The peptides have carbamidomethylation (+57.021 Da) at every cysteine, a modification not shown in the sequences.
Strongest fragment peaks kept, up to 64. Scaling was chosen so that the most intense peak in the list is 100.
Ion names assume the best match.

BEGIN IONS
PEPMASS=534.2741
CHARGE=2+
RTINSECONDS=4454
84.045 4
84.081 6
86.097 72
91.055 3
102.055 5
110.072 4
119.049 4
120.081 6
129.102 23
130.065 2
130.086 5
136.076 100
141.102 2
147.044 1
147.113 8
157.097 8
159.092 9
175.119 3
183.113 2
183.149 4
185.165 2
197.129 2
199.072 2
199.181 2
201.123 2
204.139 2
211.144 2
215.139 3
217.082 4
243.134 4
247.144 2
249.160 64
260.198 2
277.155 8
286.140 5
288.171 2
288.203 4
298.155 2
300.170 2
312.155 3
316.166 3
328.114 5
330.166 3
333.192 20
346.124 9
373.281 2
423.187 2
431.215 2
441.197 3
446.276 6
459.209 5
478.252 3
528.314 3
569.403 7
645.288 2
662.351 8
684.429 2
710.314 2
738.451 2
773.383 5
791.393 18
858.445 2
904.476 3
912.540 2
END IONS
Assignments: 84.045 imm(E-H2O), 84.081 imm(K-NH3), 86.097 imm(L/I), 102.055 imm(E), 129.102 y1-H2O, 130.086 y1-NH3, 136.076 imm(Y), 147.113 y1, 159.092 imm(W), 199.072 internal-ES-H2O, 215.139 internal-IE-CO, 217.082 internal-ES, 243.134 internal-IE, 249.160 a2, 277.155 b2, 300.170 internal-LW, 312.155 internal-IES-H2O, 316.166 y2-NH3, 328.114 internal-ESE-H2O, 330.166 internal-IES, 333.192 y2, 346.124 internal-ESE, 446.276 y3, 459.209 internal-IESE, 662.351 y5, 773.383 y6-H2O, 791.393 y6, 904.476 y7
Matches: {"YIESELWK": 0.99}
Chemical formula: C51H74N10O15 | Mass error: +0.1 ppm | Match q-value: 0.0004 | Species: Dicentrarchus labrax | Measured neutral mass: 1066.534 Da

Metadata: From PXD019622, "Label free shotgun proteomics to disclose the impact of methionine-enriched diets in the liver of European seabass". Sample from Dicentrarchus labrax. Experimental condition: material: liver; time: 85 days of feeding. The sample was digested using trypsin. Data acquired on Q Exactive.